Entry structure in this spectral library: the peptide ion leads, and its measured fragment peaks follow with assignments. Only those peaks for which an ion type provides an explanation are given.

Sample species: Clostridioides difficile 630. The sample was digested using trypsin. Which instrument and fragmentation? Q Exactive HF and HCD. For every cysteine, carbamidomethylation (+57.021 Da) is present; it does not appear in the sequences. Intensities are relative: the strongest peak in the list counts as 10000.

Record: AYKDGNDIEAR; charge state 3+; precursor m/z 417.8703
375.199	10000 "y3"
246.156	6899 "y2"
136.076	6836 "immonium Y"
207.113	4692 "a2"
175.120	4531 "y1"
889.402	2808 "y8"
764.326	2551 "b7"
357.188	2251 "y3-18"
488.284	2222 "y4"
603.311	1978 "y5"
158.093	1876 "y1-17"
774.377	1649 "y7"
509.252	1149 "y9^2"
287.101	792 "int DGN"
747.302	765 "b7-17"
292.167	748 "int YK"
415.198	444 "int KDGN"
229.130	416 "y2-17"
872.379	367 "y8-17"
172.072	310 "int GN"
478.232	309 "b4"
402.125	303 "int DGND"
746.311	300 "b7-18"
235.108	292 "b2"
382.665	277 "b7^2"
871.395	272 "y8-18"
Probability: 0.99

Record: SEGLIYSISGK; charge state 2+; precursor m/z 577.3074
136.076	10000 "immonium Y"
274.103	8193 "b3"
189.087	6978 "a2"
654.345	6743 "y6"
217.082	5479 "b2"
767.431	5278 "y7"
937.535	4773 "y9"
291.167	4634 "y3"
129.102	4319 "y1-18"
491.284	3391 "y5"
201.124	2756 "int SI"
147.113	2510 "y1"
359.192	2340 "a4"
130.087	2012 "y1-17"
143.119	1797 "int GL-28"
404.251	1509 "y4"
204.134	1504 "y2"
346.177	1464 "int IYS-18"
183.113	1437 "int SI-18"
387.189	1254 "b4"
345.178	1161 "int SISG"
171.113	1108 "int GL"
256.093	661 "b3-18"
364.189	636 "int IYS"
102.055	592 "immonium E"
369.178	540 "b4-18"
Probability: 0.99

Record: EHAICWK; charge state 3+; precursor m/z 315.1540
129.103	10000 "y1-18"
147.113	6045 "y1"
249.099	4775 "b2-18"
130.087	4490 "y1-17"
320.135	3521 "b3-18"
338.145	3074 "b3"
267.109	2140 "b2"
159.092	2014 "immonium W"
133.043	1694 "immonium C(cam)"
333.193	1599 "y2"
493.223	1570 "y3"
110.071	1163 "immonium H"
433.219	706 "b4-18"
476.196	632 "y3-17"
Probability: 0.99

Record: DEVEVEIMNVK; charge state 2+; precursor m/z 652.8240
245.077	10000 "b2"
217.082	5454 "a2"
832.460	3127 "y7"
961.502	3071 "y8"
229.118	2422 "int EV"
733.393	2362 "y6"
491.266	2086 "y4"
344.146	1892 "b3"
201.124	1716 "int EV-28"
604.348	1620 "y5"
360.225	1598 "y3"
1060.569	1110 "y9"
473.186	977 "b4"
943.491	706 "y8-18"
147.113	663 "y1"
343.198	610 "y3-17"
358.161	605 "int EVE"
246.182	565 "y2"
102.056	490 "immonium E"
211.108	489 "int EV-18"
342.202	442 "int VEI"
471.246	407 "int EVEI"
326.136	403 "b3-18"
340.150	375 "int EVE-18"
130.086	212 "y1-17"
715.379	187 "y6-18"
129.102	179 "y1-18"
457.231	171 "int EVEV"
488.218	170 "int EIMN"
243.133	170 "int EI"
218.088	166 "a2 13C"
374.174	159 "int EIM"
328.186	154 "int VEV"
458.240	128 "int IMNV"
316.151	126 "a3"
356.162	111 "int EIM-18"
Probability: 0.99

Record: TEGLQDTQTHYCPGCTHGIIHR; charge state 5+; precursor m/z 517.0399
574.293	10000 "y10^2"
595.368	9624 "y5"
288.119	8955 "b3"
203.103	8564 "a2"
231.098	7979 "b2"
143.118	7651 "int GL-28"
110.072	6533 "immonium H"
175.119	5225 "y1"
401.203	3794 "b4"
732.429	3591 "y6"
101.071	3372 "immonium Q"
1147.575	3218 "y10"
373.209	2881 "a4"
136.076	2810 "immonium Y"
525.770	2781 "y9^2"
425.261	2751 "y3"
654.308	2581 "y11^2"
366.718	2520 "y6^2"
239.115	2380 "int TH"
536.585	2140 "y13^3"
684.976	1953 "y17^3"
833.474	1951 "y7"
736.343	1946 "y12^2 13C"
804.371	1946 "y13^2"
570.263	1766 "y14^3"
735.845	1687 "y12^2"
171.113	1602 "int GL"
383.197	1539 "y10^3"
133.043	1497 "immonium C(cam)"
312.178	1497 "y2"
645.798	1278 "y11-17^2"
644.288	1219 "b6"
187.071	1123 "int EG"
244.093	1051 "int QD"
213.088	1024 "b2-18"
538.347	1023 "y4"
854.896	971 "y14^2"
Probability: 0.99

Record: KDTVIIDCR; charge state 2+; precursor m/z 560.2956
335.150	10000 "y2"
676.346	4924 "y5"
991.487	4822 "y8"
876.461	4148 "y7"
563.262	2278 "y4"
244.130	2046 "b2"
775.415	1914 "y6"
226.120	1361 "b2-18"
450.176	840 "y3"
785.443	694 "b7"
227.103	693 "b2-17"
175.119	667 "y1"
416.253	522 "a4"
551.785	503 "p-17^2"
318.123	498 "y2-17"
101.108	496 "a1"
345.177	471 "b3"
529.337	468 "a5"
444.245	439 "b4"
173.128	429 "int TV-28"
298.140	396 "int DTV-18"
433.152	258 "y3-17"
973.482	250 "y8-18"
201.123	247 "int TV"
858.451	234 "y7-18"
429.235	232 "int DTVI"
557.326	212 "b5"
216.135	203 "a2"
546.238	189 "y4-17"
276.067	184 "int DC"
327.166	181 "b3-18"
426.238	164 "b4-18"
158.093	163 "y1-17"
328.150	163 "b3-17"
316.152	162 "int DTV"
859.439	139 "y7-17"
767.427	138 "b7-18"
183.113	134 "int TV-18"
Probability: 0.99